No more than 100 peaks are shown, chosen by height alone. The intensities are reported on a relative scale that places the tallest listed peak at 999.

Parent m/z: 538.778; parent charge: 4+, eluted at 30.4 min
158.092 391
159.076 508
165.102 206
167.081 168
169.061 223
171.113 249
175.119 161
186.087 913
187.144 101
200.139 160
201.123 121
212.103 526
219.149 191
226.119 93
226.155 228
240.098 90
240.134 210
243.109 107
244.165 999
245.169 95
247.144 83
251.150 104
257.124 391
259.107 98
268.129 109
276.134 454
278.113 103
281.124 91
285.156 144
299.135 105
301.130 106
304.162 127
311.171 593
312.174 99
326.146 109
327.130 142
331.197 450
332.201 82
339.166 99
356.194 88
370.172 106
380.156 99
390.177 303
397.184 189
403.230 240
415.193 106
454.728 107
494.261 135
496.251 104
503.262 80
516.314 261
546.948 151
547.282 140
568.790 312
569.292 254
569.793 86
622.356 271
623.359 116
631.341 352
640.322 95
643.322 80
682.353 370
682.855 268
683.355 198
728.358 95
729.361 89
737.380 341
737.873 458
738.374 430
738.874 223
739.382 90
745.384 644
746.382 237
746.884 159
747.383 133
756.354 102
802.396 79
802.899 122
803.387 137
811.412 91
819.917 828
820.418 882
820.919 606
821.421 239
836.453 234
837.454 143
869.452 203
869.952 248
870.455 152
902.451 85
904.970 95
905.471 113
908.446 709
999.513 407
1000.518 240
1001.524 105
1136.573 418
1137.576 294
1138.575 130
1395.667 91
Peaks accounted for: 158.092 [int. AN-CO]; 159.076 [b2]; 171.113 [int. AV]; 186.087 [int. AN]; 212.103 [b3-H2O]; 219.149 [int. VF-CO]; 226.155 [y2-H2O]; 243.109 [int. QN]; 244.165 [y2]; 245.169 [y2 M+1]; 247.144 [int. VF]; 251.150 [int. IH]; 257.124 [int. ANA]; 276.134 [int. FQ]; 285.156 [int. NAV]; 301.130 [int. HY]; 326.146 [b4-H2O]; 327.130 [b4-NH3]; 331.197 [y3]; 332.201 [y3 M+1]; 356.194 [int. QNI]; 390.177 [int. FQN]; 397.184 [b5-H2O]; 415.193 [b5]; 494.261 [y4]; 496.251 [b6-H2O]; 503.262 [int. FQNI]; 546.948 [y13³⁺]; 547.282 [y13³⁺ M+1]; 568.790 [y9²⁺]; 569.292 [y9²⁺ M+1]; 569.793 [y9²⁺ M+2]; 622.356 [y5]; 623.359 [y5 M+1]; 643.322 [b7-H2O]; 682.353 [y11²⁺]; 682.855 [y11²⁺ M+1]; 683.355 [y11²⁺ M+2]; 737.380 [y6]; 737.873 [y12-NH3²⁺]; 738.374 [y12-NH3²⁺ M+1]; 738.874 [y12-NH3²⁺ M+2]; 739.382 [y12-NH3²⁺ M+3]; 811.412 [y13-NH3²⁺]; 819.917 [y13²⁺]; 820.418 [y13²⁺ M+1]; 820.919 [y13²⁺ M+2]; 821.421 [y13²⁺ M+3]; 836.453 [y7]; 837.454 [y7 M+1]; 869.452 [y14²⁺]; 869.952 [y14²⁺ M+1]; 870.455 [y14²⁺ M+2]; 902.451 [b16-H2O²⁺]; 904.970 [y15²⁺]; 905.471 [y15²⁺ M+1]; 999.513 [y8]; 1000.518 [y8 M+1]; 1001.524 [y8 M+2]; 1136.573 [y9]; 1137.576 [y9 M+1]; 1138.575 [y9 M+2]
Ranking:
* GTANAVFQNIHYVDKYSPK, 99%
Elemental formula: C98H146N26O29 | Calculated monoisotopic mass: 2151.0749 Da | Matched intensity: 71% | Bond coverage: 13 of 18 | Protein: Glucose-1-phosphate adenylyltransferase (glgC, A3DK82) | Measured neutral mass: 2151.083 Da

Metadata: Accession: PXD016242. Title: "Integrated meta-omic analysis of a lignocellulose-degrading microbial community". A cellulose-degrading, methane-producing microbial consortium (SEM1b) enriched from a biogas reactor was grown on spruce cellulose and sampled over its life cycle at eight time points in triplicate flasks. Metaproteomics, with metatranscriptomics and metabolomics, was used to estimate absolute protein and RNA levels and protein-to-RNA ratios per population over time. Sample conditions: organism: SEM1b microbial consortium (Ruminiclostridium thermocellum, Coprothermobacter proteolyticus, Methanothermobacter thermautotrophicus and others); material: cells from culture; medium: spruce cellulose medium; time: 23 h. Proteins were digested with trypsin. The peptide ions were fragmented by HCD; the mass spectrometer was Q Exactive.